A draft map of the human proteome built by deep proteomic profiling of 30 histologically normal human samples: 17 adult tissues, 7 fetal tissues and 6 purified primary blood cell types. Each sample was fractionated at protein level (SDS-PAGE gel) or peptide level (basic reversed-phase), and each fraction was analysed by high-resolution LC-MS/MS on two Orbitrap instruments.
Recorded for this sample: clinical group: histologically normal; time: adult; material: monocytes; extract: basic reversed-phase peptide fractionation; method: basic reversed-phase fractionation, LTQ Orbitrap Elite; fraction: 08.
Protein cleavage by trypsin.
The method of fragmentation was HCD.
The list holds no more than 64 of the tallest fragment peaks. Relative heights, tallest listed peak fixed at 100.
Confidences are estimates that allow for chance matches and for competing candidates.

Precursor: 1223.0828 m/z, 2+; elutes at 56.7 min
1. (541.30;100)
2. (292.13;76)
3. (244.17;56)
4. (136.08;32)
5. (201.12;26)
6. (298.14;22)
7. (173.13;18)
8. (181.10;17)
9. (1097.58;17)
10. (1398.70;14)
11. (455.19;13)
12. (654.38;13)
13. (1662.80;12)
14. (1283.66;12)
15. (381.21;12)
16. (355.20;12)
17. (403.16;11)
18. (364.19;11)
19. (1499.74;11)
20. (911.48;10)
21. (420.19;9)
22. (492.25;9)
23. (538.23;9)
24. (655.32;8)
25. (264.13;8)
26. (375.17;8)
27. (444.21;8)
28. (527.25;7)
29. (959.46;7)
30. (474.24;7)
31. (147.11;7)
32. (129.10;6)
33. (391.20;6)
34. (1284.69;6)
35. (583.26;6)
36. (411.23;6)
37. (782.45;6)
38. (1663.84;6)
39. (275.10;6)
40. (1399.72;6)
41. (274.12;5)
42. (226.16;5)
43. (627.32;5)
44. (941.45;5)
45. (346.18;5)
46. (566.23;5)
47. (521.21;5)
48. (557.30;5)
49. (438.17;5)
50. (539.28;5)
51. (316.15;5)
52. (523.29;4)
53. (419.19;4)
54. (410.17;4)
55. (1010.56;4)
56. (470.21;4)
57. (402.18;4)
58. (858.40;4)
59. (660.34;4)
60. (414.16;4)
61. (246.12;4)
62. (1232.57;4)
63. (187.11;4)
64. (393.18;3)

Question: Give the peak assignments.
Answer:
- y(1), 147.11
- y(2), 244.17
- y(5), 541.30
- y(6), 654.38
- y(7), 782.45
- y(8), 911.48
- y(9), 1010.56
- y(10), 1097.58
- y(11), 1283.66
- y(12), 1398.70
- y(13), 1499.74
- y(14), 1662.80
- b(2), 201.12
- b(3), 364.19
- b(4), 492.25
- b(5), 655.32
- y(1)-H2O, 129.10
- y(2)-H2O, 226.16
- y(3)-H2O, 355.20
- y(5)-H2O, 523.29
- b(3)-H2O, 346.18
- b(4)-H2O, 474.24
- a(2), 173.13
- a(5), 627.32
- SV internal, 187.11
- WS-CO internal, 246.12
- YQ-CO internal, 264.13
- WS internal, 274.12
- YQ internal, 292.13
- PAE internal, 298.14
- SVE internal, 316.15
- QYT-H2O internal, 375.17
- VYQ internal, 391.20
- QYT internal, 393.18
- TN[Deamidated]W internal, 403.16
- LPAE internal, 411.23
- QYQ internal, 420.19
- SVEQ internal, 444.21
- YQY internal, 455.19
- YQYQ internal, 583.26
- imm(Y), 136.08

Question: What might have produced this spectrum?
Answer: TVYQYQYTN[Deamidated]WSVEQLPAEPK (prob. 99%)

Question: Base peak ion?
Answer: The ion y(5) accounts for m/z 541.30: the last 5 residues (PAEPK), charge 1+.

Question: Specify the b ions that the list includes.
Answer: b2, b3, b4 and b5.